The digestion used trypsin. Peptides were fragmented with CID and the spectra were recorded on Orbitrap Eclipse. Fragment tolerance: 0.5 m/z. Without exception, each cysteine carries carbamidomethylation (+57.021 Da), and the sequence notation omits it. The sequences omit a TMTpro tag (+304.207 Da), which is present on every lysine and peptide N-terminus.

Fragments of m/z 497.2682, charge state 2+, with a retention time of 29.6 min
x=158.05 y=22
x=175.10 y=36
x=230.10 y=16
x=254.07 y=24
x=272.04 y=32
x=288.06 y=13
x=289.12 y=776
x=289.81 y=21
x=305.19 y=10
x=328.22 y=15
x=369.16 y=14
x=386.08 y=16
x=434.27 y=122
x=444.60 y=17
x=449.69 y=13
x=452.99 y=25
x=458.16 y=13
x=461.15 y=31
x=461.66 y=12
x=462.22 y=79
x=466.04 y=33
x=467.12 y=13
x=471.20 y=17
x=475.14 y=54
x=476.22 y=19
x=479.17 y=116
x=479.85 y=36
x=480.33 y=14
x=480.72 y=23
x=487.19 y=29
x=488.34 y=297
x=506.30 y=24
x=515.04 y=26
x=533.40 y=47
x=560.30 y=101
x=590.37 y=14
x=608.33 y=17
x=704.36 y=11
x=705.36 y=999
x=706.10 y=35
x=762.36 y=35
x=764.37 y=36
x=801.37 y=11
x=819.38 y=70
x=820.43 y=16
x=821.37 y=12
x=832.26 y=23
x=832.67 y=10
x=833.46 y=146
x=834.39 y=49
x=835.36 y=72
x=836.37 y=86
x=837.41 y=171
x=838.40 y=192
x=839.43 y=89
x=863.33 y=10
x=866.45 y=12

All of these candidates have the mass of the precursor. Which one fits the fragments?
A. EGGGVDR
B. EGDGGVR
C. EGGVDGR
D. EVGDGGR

(D)
Matched ions (b and y): 6 for A, 4 for B, 5 for C and 10 for D.

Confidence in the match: very high, 99%
Peak assignments: 158.05 -> y1-17, 175.10 -> y1, 289.12 -> y3, 434.27 -> b1, 461.15 -> y5, 488.34 -> precursor-18(2+), 533.40 -> b2, 560.30 -> y6, 705.36 -> b4, 762.36 -> b5, 819.38 -> b6, 820.43 -> b6 13C